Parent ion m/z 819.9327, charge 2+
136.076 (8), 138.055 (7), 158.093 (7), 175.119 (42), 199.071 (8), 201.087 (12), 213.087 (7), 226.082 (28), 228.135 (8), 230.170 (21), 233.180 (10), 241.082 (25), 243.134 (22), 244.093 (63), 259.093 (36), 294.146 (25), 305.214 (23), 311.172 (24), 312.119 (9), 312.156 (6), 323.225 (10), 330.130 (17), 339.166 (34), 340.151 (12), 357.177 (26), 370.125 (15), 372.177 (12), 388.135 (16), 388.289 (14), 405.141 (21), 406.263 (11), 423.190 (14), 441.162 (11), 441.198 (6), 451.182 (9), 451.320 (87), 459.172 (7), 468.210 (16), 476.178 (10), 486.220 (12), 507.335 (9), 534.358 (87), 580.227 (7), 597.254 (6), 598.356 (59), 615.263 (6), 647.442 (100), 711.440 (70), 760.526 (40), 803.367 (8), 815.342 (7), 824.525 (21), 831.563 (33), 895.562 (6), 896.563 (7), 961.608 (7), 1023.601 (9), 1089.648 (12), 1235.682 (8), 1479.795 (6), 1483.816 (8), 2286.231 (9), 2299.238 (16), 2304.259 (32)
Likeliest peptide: ENLEEEAIIM[+15.9949]K[+304.2071] - 0.99
Modifications: oxidation on M10 and a TMTpro tag on K11; Monoisotopic mass: 1637.8507 Da; Intensity explained: 63%; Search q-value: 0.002
Fragment ions:
  226.082 b2-H2O
  244.093 b2
  305.214 cleaved tag
  312.119 internal-EEA-H2O
  330.130 internal-EEA
  339.166 b3-H2O
  340.151 b3-NH3
  357.177 b3
  370.125 internal-EEE-H2O
  372.177 internal-LEE
  388.135 internal-EEE
  451.320 y1
  459.172 internal-EEEA
  468.210 b4-H2O
  486.220 b4
  534.358 y2-CH4SO
  597.254 b5-H2O
  598.356 y2
  615.263 b5
  647.442 y3-CH4SO
  711.440 y3
  760.526 y4-CH4SO
  815.342 b7
  824.525 y4
  831.563 y5-CH4SO
  895.562 y5
  896.563 y5+i
  1089.648 y7-CH4SO

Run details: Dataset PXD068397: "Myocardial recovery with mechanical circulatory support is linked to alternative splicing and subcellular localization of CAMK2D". Taxon: Homo sapiens. The peptides come from proteins digested with trypsin. The experiment used Q Exactive HF-X as its mass spectrometer. Peaks come from MaxQuant's processed lists, in which most multiply charged fragments are given as 1+.